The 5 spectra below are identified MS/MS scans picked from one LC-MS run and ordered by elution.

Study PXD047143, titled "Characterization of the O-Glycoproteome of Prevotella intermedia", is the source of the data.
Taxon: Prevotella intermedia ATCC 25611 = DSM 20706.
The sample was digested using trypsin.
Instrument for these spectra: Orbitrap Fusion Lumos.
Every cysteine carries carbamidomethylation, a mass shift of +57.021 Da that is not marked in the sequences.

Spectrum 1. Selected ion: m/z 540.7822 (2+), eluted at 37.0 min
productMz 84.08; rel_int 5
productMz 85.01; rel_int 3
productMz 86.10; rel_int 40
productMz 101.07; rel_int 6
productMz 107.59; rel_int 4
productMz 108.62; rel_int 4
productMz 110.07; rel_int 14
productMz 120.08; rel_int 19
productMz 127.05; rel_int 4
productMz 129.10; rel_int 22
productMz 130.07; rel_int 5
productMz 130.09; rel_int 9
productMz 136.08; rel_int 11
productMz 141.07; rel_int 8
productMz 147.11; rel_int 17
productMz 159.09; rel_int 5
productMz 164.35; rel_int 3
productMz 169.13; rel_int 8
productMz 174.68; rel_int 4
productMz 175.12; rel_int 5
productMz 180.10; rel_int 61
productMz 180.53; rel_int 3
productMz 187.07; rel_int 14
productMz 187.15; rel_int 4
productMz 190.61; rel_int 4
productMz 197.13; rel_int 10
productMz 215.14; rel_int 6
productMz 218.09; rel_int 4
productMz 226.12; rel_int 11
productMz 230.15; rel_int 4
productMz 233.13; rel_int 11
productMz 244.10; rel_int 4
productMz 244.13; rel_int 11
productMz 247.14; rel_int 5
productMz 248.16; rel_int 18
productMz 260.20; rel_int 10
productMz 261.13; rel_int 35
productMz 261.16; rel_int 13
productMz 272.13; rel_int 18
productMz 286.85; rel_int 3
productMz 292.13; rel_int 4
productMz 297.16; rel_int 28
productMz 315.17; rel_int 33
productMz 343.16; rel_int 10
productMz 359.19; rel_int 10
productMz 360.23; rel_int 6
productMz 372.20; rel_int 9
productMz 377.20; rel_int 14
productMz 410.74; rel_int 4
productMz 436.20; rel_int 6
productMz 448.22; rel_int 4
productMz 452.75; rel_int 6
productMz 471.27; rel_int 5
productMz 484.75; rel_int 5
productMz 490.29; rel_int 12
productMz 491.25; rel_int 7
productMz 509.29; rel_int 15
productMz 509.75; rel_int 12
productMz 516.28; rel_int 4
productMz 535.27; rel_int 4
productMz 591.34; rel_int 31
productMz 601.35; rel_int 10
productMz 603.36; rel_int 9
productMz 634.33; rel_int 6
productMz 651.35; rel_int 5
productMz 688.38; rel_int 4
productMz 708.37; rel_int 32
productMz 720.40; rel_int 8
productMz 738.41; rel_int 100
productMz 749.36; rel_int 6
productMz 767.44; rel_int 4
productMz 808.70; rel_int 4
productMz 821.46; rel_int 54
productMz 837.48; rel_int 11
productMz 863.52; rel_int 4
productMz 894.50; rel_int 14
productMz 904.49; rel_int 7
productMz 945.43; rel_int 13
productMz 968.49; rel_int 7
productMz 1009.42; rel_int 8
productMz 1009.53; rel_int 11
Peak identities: 84.08 -> immonium K-NH3; 86.10 -> immonium L/I; 120.08 -> immonium F; 129.10 -> y1-H2O; 130.09 -> y1-NH3; 147.11 -> y1; 187.07 -> b2; 230.15 -> y2-H2O; 248.16 -> y2; 272.13 -> internal DGV; 315.17 -> a4; 343.16 -> b4; 359.19 -> y3-H2O; 377.20 -> y3; 490.29 -> y4; 491.25 -> internal FTIE; 591.34 -> y5; 720.40 -> y6-H2O; 738.41 -> y6; 837.48 -> y7; 894.50 -> y8; 1009.53 -> y9
Assignment: ADGVFTIETK
Assignment confidence: 99%
Runners-up: none found
Probably mixed in: IM(ox)LGGSFVNK/2 at m/z 541.29, with 261.13 -> b2; 261.16 -> y2; 360.23 -> y3; 651.35 -> y6; 708.37 -> y7; 821.46 -> y8; 968.49 -> y9

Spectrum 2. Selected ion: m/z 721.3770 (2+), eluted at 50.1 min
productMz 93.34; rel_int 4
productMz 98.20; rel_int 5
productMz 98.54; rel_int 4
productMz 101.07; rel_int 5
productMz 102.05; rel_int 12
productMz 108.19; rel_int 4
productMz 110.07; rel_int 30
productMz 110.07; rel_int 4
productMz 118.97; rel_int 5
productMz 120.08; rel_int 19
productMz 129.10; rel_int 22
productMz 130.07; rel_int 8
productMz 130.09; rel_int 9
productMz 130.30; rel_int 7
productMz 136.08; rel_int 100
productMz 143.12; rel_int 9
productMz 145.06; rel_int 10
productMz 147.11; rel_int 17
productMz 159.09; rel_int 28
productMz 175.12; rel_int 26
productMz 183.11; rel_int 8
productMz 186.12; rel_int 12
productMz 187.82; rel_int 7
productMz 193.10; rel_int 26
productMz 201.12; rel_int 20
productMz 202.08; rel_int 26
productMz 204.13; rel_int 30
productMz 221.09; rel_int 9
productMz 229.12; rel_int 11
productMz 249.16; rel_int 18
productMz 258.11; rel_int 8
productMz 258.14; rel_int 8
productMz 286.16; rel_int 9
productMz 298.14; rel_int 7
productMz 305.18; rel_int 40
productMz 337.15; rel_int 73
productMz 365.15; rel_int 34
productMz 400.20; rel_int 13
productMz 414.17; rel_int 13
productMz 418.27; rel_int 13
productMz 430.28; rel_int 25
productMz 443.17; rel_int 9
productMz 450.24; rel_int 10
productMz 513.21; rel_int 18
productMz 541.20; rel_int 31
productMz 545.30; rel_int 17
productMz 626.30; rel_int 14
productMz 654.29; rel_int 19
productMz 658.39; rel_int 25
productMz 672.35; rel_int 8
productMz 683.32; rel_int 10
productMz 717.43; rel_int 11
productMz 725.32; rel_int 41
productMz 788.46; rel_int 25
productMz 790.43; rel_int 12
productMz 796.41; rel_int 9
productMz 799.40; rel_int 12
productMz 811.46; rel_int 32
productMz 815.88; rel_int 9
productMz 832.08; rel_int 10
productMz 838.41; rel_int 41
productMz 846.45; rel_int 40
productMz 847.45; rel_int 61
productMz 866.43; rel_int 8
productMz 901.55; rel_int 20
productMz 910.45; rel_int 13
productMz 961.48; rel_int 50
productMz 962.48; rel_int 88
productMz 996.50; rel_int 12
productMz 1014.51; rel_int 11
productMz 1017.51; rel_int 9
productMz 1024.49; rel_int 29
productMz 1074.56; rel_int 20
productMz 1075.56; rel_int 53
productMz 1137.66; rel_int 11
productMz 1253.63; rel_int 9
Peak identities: 101.07 -> immonium Q; 102.05 -> immonium E; 110.07 -> immonium H; 129.10 -> y1-H2O; 130.09 -> y1-NH3; 136.08 -> immonium Y; 147.11 -> y1; 159.09 -> immonium W; 186.12 -> y2-H2O; 204.13 -> y2; 305.18 -> y3; 418.27 -> y4; 513.21 -> a4; 541.20 -> b4; 626.30 -> a5; 654.29 -> b5; 717.43 -> y6; 725.32 -> b6; 788.46 -> y7; 838.41 -> b7; 901.55 -> y8; 996.50 -> a8; 1024.49 -> b8
Assignment: (pyro)-QEYHLALWITGK
Assignment confidence: 99%
Runners-up: none found
Protein's organism: Prevotella intermedia

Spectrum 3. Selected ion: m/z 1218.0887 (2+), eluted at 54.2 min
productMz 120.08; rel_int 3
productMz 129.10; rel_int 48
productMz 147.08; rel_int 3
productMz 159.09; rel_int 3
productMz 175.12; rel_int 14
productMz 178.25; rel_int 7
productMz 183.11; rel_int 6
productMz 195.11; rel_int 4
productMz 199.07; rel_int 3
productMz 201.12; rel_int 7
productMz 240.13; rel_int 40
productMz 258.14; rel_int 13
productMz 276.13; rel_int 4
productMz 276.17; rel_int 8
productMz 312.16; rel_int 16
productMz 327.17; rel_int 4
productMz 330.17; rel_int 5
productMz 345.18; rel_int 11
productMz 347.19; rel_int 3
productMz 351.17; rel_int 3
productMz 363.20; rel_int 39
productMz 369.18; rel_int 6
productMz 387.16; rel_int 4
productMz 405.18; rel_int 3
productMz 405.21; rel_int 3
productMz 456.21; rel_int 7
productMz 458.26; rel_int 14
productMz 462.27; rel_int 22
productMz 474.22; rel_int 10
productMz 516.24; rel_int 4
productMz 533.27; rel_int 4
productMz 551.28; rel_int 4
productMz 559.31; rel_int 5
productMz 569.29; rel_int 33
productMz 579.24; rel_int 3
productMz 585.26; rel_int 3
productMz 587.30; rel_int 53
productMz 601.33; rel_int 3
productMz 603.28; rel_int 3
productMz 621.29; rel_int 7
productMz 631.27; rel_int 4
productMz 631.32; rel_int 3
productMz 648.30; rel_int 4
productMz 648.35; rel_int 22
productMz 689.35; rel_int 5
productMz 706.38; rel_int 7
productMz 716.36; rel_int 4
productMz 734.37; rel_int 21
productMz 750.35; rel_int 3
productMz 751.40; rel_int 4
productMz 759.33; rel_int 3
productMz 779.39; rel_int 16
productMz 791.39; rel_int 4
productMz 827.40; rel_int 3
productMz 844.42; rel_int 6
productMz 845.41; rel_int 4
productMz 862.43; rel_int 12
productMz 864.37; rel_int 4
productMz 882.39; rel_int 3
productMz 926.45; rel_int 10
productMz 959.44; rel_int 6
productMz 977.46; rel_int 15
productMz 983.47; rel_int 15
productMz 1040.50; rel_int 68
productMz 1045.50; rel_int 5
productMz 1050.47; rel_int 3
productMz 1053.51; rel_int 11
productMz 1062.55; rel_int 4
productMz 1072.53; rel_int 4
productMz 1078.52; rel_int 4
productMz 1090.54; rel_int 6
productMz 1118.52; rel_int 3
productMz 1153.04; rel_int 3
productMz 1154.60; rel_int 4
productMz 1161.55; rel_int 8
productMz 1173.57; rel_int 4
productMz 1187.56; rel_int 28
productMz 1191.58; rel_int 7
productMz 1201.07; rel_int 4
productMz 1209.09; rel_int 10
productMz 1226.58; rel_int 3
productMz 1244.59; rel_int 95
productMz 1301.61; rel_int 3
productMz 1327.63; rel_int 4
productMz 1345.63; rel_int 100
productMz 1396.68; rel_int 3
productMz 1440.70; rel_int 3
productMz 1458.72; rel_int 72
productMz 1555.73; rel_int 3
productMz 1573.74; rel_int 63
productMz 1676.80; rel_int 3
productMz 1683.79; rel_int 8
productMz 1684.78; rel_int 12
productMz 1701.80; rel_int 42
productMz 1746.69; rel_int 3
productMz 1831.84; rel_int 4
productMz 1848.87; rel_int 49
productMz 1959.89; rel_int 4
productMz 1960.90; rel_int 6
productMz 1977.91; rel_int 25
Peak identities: 120.08 -> immonium F; 159.09 -> immonium W; 175.12 -> y1; 183.11 -> b2-H2O; 201.12 -> b2; 240.13 -> internal EK-H2O; 258.14 -> internal EK; 276.13 -> internal FQ; 276.17 -> y2; 312.16 -> b3-H2O; 327.17 -> internal SEK-H2O; 330.17 -> b3; 345.18 -> internal SEK; 363.20 -> y3; 387.16 -> internal EFQ-H2O; 405.18 -> internal EFQ; 405.21 -> internal KEF; 458.26 -> b4; 462.27 -> y4; 474.22 -> internal SEKE; 533.27 -> internal KEFQ; 559.31 -> a5; 569.29 -> b5-H2O; 587.30 -> b5; 631.32 -> y5-NH3; 648.35 -> y5; 706.38 -> a6; 716.36 -> b6-H2O; 734.37 -> b6; 779.39 -> y6; 844.42 -> b7-H2O; 845.41 -> b7-NH3; 862.43 -> b7; 926.45 -> y7; 959.44 -> b8-H2O; 977.46 -> b8; 983.47 -> y8; 1040.50 -> y9; 1053.51 -> y18^2+; 1062.55 -> a9; 1072.53 -> b9-H2O; 1090.54 -> b9; 1153.04 -> y20-NH3^2+; 1161.55 -> y20^2+; 1173.57 -> b10-H2O; 1187.56 -> y10; 1191.58 -> b10; 1209.09 -> parent-H2O^2+; 1226.58 -> y11-H2O; 1244.59 -> y11; 1327.63 -> y12-H2O; 1345.63 -> y12; 1440.70 -> y13-H2O; 1458.72 -> y13; 1555.73 -> y14-H2O; 1573.74 -> y14; 1683.79 -> y15-H2O; 1684.78 -> y15-NH3; 1701.80 -> y15; 1831.84 -> y16-NH3; 1848.87 -> y16; 1959.89 -> y17-H2O; 1960.90 -> y17-NH3; 1977.91 -> y17
Assignment: ISEKEFQDLTGFGGFMWVSTR
Assignment confidence: 99%
Runners-up: none found

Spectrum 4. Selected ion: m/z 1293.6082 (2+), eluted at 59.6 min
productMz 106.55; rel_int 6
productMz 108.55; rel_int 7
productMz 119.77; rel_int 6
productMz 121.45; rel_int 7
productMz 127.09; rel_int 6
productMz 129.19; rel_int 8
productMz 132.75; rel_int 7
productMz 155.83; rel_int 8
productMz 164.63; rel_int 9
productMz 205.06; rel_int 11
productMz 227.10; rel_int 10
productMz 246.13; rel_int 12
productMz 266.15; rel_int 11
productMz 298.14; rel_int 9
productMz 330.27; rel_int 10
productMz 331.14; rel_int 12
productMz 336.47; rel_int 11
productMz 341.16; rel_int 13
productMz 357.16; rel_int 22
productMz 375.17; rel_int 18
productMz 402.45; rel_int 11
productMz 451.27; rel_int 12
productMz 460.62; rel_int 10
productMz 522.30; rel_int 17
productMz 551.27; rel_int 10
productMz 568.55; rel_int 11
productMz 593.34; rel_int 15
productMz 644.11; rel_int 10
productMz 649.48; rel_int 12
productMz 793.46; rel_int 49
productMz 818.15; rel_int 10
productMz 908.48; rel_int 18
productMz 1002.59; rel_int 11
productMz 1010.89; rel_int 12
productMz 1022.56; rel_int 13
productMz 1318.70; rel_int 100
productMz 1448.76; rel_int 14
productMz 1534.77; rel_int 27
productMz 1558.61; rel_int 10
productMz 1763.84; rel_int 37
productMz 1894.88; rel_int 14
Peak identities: 227.10 -> internal EP; 298.14 -> internal PEA; 331.14 -> internal CIG; 357.16 -> b3-H2O; 375.17 -> b3; 451.27 -> y3; 522.30 -> y4; 593.34 -> y5; 793.46 -> y7; 908.48 -> y8; 1318.70 -> y12; 1534.77 -> y14; 1763.84 -> y17; 1894.88 -> y18
Assignment: ITCIGFMGGDSEPEAIDSLAAYLR
Assignment confidence: 90%
Runners-up: none found

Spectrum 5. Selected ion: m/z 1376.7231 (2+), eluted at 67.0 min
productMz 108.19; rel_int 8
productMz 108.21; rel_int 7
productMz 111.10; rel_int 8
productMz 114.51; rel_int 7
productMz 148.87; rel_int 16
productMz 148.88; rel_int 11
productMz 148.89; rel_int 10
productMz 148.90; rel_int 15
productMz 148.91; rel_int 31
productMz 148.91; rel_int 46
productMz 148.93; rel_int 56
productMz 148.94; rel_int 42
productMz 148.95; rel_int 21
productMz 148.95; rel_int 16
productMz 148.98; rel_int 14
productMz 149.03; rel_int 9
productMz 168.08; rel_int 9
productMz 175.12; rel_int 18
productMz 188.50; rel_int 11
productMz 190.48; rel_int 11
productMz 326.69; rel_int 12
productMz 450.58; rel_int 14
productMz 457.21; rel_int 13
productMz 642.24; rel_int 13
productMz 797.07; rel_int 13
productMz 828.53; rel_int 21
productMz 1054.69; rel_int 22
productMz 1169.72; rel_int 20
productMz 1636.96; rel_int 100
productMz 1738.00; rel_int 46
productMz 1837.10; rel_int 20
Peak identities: 175.12 -> y1; 457.21 -> internal AEQQ; 642.24 -> b6-H2O; 828.53 -> y7; 1054.69 -> y9; 1169.72 -> y10; 1636.96 -> y14; 1738.00 -> y15
Assignment: AWSDAEQQVTPEQLDLILSQLIVR
Assignment confidence: 90%
Runners-up: none found